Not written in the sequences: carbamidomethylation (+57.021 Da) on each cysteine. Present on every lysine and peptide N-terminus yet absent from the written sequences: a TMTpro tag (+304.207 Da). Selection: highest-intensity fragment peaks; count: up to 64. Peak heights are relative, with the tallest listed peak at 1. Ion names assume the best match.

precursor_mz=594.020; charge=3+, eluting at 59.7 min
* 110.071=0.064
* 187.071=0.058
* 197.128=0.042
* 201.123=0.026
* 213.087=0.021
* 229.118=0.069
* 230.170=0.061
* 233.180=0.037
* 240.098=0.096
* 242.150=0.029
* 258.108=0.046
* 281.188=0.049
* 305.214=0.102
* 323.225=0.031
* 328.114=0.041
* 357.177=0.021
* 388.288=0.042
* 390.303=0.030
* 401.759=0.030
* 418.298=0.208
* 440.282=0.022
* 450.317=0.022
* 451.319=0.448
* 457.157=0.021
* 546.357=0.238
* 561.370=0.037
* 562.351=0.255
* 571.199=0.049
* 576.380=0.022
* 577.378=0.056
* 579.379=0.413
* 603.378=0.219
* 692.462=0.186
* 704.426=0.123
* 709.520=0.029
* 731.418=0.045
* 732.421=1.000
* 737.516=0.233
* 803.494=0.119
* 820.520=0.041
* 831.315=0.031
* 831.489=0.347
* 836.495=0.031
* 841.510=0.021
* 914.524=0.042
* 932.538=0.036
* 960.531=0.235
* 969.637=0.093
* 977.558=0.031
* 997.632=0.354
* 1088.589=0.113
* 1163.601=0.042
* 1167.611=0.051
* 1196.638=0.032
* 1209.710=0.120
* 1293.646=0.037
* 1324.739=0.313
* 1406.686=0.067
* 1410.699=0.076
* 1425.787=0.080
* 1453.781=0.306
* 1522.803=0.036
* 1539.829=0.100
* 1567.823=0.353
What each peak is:
m/z 451.32: y1 +K
m/z 579.38: y2 +Q
m/z 692.46: y3 +L
m/z 820.52: y4 +Q
m/z 418.30: b1 +L
m/z 546.36: b2 +Q
m/z 603.38: b3 +G
m/z 732.42: b4 +E
m/z 831.49: b5 +V
m/z 960.53: b6 +E
m/z 1088.59: b7 +Q
m/z 561.37: y2-H2O
m/z 562.35: y2-NH3
m/z 803.49: y4-NH3
m/z 932.54: y5-NH3
m/z 390.30: a1
m/z 704.43: a4
m/z 187.07: internal GE
m/z 201.12: internal EV-CO
m/z 229.12: internal EV
m/z 240.10: internal EQ-H2O
m/z 242.15: internal QL
m/z 258.11: internal EQ
m/z 357.18: internal VEQ
m/z 305.21: cleaved tag
Possible identities:
1. LQGEVEQLQK (0.99)
Mods: only the fixed ones; Chemical formula: C66[13C]14H136N16[15N]4O24; Monoisotopic mass: 1779.0387 Da; Cleavages seen: 9 of 9; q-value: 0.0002; Species: Rattus norvegicus; Neutral mass: 1779.038 Da

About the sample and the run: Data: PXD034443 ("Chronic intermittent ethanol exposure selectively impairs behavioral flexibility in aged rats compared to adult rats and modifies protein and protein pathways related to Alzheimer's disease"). Species sampled: Rattus norvegicus. Sample conditions: material: hippocampus; time: aged (70 weeks old at start); tmt mix: ethanol gavage and water gavage rats; fraction: 24. The digest was prepared with trypsin. The spectra were recorded on Q Exactive HF.